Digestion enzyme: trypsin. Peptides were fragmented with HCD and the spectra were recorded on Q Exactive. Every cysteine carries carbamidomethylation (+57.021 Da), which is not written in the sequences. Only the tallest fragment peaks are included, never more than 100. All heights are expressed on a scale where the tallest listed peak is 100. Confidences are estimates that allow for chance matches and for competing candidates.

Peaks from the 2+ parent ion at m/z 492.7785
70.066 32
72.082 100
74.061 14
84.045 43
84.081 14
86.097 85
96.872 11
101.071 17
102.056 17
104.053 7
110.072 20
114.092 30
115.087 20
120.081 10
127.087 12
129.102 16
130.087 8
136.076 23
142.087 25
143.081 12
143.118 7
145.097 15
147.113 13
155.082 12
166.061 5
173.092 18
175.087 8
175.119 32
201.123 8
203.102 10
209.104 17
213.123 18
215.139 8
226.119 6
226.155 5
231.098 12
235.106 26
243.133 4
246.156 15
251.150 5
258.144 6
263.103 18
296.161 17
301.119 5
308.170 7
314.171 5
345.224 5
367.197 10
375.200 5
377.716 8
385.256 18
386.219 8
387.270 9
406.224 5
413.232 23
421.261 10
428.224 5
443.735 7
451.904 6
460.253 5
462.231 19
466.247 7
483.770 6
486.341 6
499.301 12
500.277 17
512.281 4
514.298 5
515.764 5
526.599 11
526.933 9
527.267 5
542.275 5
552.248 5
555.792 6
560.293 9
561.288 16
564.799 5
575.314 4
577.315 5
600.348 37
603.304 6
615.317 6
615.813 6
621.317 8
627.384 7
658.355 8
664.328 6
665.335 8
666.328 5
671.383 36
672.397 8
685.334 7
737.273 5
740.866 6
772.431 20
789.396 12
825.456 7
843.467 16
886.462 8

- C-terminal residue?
  R, arginine.

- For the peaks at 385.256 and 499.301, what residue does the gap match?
  The spacing of 114.045 matches asparagine (N), whose residue mass is 114.043.

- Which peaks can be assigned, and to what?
  immonium P at 70.066, immonium V at 72.082, immonium T at 74.061, immonium L/I at 86.097, a1+ at 114.092, b1+ at 142.087, internal AT-CO at 145.097, internal AT-H2O at 155.082, internal AT at 173.092, y1+ at 175.119, b2+ at 213.123, b3-H2O+ at 296.161, b3+ at 314.171, b4-H2O+ at 367.197, y7-H2O++ at 377.716, y3+ at 385.256, y8-H2O++ at 413.232, parent-H2O++ at 483.770, y4+ at 499.301, y5+ at 600.348, y6+ at 671.383, y7+ at 772.431, y8-H2O+ at 825.456, y8+ at 843.467

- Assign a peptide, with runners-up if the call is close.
  (ac)-VATATNPLR (very strong)